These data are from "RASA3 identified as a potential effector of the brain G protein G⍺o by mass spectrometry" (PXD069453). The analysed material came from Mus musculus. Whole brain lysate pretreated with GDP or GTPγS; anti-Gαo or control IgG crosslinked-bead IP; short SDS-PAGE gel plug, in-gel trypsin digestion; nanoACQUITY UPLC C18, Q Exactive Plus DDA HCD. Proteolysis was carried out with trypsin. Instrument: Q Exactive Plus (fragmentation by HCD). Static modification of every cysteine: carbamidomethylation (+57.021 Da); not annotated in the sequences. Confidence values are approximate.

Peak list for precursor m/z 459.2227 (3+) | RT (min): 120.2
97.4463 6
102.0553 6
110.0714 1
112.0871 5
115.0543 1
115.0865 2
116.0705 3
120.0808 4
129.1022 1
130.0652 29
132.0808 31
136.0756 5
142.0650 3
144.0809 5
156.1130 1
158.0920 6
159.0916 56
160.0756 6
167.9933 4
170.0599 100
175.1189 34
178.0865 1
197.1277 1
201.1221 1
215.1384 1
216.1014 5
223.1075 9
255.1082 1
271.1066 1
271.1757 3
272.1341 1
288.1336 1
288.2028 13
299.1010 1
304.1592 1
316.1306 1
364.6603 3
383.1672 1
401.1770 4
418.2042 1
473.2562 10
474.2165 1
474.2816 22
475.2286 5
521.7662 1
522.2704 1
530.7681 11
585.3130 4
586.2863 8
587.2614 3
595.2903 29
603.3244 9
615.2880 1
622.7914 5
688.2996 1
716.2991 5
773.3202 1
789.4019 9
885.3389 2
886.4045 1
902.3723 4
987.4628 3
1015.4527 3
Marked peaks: 175.1189 -> y1+ +R; 288.2028 -> y2+ +L; 474.2816 -> y3+ +W; 603.3244 -> y4+ +E; 789.4019 -> y5+ +W; 473.2562 -> y6++ +R; 530.7681 -> y7++ +D; 595.2903 -> y8++ +E; 316.1306 -> b2+ +WE; 587.2614 -> b4+ +DR; 902.3723 -> b6+ +WE; 158.0920 -> y1-NH3+; 271.1757 -> y2-NH3+; 585.3130 -> y4-H2O+; 521.7662 -> y7-H2O++; 586.2863 -> y8-H2O++; 288.1336 -> a2+; 272.1341 -> int(DR); 383.1672 -> int(EDR-H2O); 401.1770 -> int(EDR); 615.2880 -> int(WEWL); 102.0553 -> imm(E); 112.0871 -> imm(R-NH3); 159.0916 -> imm(W); 522.2704 -> y7-H2O++ iso1
Best match: WEDRWEWLR
Posterior probability: 0.99
Chemical formula: C65H86N18O16
Theoretical neutral mass: 1374.6469 Da
Error: -0.5 ppm
From protein: Spectrin beta chain, non-erythrocytic 1 (Sptbn1, Q62261)
Location: 2006-2014
Protein's organism: Mus musculus
Residues the ladder does not order: none